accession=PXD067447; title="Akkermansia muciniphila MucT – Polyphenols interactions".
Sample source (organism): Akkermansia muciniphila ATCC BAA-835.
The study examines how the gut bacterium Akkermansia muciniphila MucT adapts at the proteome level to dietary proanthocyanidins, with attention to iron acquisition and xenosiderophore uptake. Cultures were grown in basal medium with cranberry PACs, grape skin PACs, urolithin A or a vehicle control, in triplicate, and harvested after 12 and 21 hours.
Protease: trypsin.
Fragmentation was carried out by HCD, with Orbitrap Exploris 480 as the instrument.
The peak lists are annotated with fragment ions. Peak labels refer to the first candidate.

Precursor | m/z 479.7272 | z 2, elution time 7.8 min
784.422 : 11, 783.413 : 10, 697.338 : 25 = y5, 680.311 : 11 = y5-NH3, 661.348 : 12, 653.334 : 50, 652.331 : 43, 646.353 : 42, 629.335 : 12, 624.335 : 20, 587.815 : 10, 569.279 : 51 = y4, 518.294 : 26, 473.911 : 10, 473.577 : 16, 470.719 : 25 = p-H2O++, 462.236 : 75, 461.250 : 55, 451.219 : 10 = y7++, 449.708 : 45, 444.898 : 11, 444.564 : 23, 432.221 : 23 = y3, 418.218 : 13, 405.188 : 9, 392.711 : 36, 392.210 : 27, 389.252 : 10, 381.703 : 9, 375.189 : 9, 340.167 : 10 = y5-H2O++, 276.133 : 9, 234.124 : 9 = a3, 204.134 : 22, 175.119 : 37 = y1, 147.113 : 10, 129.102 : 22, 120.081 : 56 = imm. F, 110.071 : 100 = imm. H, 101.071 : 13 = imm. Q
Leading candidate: GGFQHQER
Estimated confidence: high
Could also be: -
Molecular formula: C40H59N15O13; Calculated monoisotopic mass: 957.4417 Da; Precursor error: -1.9 ppm; Bonds covered: 5 of 7; Protein: Pseudouridine synthase (Amuc_0242, B2UMD6); Observed mass: 957.440 Da; Stretches of unproven order: G2-F3, Q6-E7